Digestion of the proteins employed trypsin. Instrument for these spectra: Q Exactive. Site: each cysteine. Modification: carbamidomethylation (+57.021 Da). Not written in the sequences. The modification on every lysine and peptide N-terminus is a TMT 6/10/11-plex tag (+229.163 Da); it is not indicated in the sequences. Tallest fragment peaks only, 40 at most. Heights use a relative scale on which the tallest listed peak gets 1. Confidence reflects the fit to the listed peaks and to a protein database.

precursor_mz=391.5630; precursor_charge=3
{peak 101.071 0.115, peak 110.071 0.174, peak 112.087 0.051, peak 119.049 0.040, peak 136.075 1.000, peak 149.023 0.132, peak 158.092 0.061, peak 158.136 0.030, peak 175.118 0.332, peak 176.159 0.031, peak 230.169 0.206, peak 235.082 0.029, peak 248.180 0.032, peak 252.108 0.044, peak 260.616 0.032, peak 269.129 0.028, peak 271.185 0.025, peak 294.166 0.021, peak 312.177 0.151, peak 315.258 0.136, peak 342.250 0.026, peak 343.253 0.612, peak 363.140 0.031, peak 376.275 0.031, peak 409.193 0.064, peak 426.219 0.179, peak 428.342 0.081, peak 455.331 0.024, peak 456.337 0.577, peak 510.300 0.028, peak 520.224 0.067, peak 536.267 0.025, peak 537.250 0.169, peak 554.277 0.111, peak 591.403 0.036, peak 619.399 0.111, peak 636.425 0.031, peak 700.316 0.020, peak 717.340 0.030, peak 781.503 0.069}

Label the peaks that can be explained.
175.118 is y1, 312.177 is y2, 426.219 is y3, 554.277 is y4, 717.340 is y5, 343.253 is b1, 456.337 is b2, 619.399 is b3, 158.092 is y1-17, 294.166 is y2-18, 409.193 is y3-17, 536.267 is y4-18, 537.250 is y4-17, 269.129 is y4-17^2, 700.316 is y5-17, 315.258 is a1, 428.342 is a2, 591.403 is a3, 252.108 is int. NH, 101.071 is Q immonium, 110.071 is H immonium, 112.087 is R-17 immonium, 136.075 is Y immonium, 230.169 is cleaved tag

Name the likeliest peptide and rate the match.
LLYQNHR
Estimated probability: 99%